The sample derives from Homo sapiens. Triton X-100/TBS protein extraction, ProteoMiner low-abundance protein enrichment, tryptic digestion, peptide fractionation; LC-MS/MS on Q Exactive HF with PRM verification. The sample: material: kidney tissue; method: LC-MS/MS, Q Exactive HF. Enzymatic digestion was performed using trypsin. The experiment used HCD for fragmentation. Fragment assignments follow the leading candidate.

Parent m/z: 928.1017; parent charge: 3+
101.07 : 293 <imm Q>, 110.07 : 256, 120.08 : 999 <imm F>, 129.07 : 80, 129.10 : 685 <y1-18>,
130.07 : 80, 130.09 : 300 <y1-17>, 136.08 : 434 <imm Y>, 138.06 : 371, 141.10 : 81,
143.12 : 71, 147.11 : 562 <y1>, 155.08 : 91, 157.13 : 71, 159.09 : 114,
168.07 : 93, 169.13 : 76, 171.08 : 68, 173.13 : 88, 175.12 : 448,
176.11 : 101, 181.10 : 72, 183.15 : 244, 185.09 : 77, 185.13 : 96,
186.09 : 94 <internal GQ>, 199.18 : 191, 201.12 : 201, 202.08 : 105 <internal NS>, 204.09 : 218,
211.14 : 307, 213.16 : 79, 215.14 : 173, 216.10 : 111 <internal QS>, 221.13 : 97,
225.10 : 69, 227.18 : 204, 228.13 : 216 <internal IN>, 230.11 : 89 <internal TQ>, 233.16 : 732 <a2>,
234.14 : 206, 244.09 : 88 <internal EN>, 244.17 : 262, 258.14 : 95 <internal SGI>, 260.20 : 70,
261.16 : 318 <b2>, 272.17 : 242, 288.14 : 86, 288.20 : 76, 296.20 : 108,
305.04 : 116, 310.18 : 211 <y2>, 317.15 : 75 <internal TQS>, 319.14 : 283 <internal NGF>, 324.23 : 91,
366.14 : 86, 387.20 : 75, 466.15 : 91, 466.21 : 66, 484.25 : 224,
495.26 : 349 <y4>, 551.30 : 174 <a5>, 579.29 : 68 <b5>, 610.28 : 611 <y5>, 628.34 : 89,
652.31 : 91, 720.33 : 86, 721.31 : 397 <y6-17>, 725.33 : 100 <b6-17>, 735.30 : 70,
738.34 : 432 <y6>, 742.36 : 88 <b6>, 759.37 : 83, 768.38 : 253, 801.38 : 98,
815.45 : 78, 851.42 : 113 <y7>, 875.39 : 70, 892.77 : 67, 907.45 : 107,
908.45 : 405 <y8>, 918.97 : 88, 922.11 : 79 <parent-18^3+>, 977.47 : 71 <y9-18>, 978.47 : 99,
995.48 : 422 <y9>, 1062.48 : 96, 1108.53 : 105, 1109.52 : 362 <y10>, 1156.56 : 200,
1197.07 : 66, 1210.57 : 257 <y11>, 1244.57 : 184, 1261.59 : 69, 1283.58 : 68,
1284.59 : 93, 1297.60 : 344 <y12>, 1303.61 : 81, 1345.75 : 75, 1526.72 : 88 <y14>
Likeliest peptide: FINGFYLENSATQSTNSGIQN(deam)GQYK [99%]
Mods: deamidation on N21 | Intensity explained: 55% | Source protein: E3 ubiquitin-protein ligase XIAP (XIAP, P98170) | Organism: Homo sapiens | Stretches of unproven order: F1-I2, N3-F5, L7-A11, T12-Q13, G22-Q23